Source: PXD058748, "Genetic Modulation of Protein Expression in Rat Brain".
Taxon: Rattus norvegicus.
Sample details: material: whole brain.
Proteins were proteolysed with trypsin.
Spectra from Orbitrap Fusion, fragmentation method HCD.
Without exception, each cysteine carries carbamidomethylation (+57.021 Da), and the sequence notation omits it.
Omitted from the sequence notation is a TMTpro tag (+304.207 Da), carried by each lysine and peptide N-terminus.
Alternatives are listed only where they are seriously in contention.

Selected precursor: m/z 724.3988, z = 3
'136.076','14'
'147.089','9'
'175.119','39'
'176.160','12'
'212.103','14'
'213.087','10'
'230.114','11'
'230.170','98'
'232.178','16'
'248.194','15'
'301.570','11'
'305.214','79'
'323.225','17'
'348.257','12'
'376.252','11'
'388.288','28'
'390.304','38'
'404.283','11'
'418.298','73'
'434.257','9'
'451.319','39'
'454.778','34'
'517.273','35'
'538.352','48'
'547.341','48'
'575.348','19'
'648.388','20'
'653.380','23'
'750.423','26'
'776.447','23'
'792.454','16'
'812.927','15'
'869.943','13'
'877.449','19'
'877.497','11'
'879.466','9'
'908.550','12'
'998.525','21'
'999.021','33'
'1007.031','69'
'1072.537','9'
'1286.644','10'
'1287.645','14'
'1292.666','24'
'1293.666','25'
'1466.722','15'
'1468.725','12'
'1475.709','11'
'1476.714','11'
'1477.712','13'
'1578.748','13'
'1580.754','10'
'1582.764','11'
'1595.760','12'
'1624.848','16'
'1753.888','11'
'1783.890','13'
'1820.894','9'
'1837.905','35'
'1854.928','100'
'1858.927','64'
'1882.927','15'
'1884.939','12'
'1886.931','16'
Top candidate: IETQTQEEVRDSK
Confidence: firm, 99%
Formula: C79[13C]14H157N21[15N]4O33
Theoretical neutral mass: 2170.1727 Da
Explained intensity: 34%
Backbone bonds with an ion: 9 of 12
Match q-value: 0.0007
Measured neutral mass: 2170.175 Da
Assignments: 305.214 = cleaved tag, 390.304 = a1, 418.298 = b1, 451.319 = y1, 454.778 = y5^2+, 538.352 = y2, 547.341 = b2, 648.388 = b3, 653.380 = y3, 776.447 = b4, 792.454 = y4-NH3, 812.927 = y11^2+, 877.449 = y12^2+, 877.497 = b5, 908.550 = y5, 1624.848 = y11, 1753.888 = y12